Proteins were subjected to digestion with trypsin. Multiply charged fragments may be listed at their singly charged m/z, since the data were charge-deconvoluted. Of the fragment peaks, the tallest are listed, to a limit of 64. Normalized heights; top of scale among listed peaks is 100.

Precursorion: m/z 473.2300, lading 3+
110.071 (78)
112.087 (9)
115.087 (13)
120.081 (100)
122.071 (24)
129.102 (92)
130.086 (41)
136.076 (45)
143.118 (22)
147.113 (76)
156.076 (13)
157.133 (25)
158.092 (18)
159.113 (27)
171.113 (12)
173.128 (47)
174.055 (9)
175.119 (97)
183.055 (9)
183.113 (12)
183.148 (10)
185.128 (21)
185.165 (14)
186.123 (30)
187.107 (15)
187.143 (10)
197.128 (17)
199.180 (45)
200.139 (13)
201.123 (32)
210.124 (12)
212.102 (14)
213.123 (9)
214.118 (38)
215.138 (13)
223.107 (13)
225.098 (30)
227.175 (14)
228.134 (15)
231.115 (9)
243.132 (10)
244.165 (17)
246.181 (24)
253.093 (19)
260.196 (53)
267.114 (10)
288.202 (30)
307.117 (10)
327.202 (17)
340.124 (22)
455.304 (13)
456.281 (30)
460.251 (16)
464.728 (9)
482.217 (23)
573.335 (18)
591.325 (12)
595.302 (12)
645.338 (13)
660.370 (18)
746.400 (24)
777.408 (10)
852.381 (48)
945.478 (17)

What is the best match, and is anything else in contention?
#1 LISHDPC(+57.02)LFC(+57.02)R | 95%

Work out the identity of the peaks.
imm. H (110.071), imm. R-NH3 (112.087), imm. F (120.081), y1-NH3 (158.092), y1 (175.119), a2 (199.180), b2 (227.175), internal-SHD (340.124), y3 (482.217), y4 (595.302), b6-H2O (645.338), y6 (852.381)

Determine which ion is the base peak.
The identity of the m/z 120.081 peak is imm. F: the immonium ion of phenylalanine.